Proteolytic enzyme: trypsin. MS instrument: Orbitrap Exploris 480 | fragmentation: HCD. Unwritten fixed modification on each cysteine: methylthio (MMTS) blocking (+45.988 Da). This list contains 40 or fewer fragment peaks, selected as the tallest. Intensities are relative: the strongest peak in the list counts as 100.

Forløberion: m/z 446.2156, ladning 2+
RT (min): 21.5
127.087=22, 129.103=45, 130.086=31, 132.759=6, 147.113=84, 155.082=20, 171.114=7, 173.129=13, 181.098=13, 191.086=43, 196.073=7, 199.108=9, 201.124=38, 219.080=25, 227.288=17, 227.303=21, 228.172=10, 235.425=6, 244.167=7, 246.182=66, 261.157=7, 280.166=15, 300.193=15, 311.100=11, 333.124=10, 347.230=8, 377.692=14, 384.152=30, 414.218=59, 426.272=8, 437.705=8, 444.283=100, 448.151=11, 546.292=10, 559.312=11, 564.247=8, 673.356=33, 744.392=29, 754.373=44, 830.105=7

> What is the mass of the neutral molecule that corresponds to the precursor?
It comes to 890.417 Da, via (m/z − 1.00728) × 2.

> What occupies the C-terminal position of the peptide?
K, that is, lysine.

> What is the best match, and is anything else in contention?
{"M[Oxidation]ANPSDIK": "95%"}

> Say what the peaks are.
129.103: y1-18
130.086: y1-17
147.113: y1
155.082: b2-64
191.086: a2
219.080: b2
333.124: b3
414.218: p-64(2+)
437.705: p-17(2+)
559.312: y5
673.356: y6
744.392: y7

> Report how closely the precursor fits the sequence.
Error in ppm: -0.1 (calculated m/z 446.2157).

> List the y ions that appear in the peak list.
y1, y5, y6 and y7.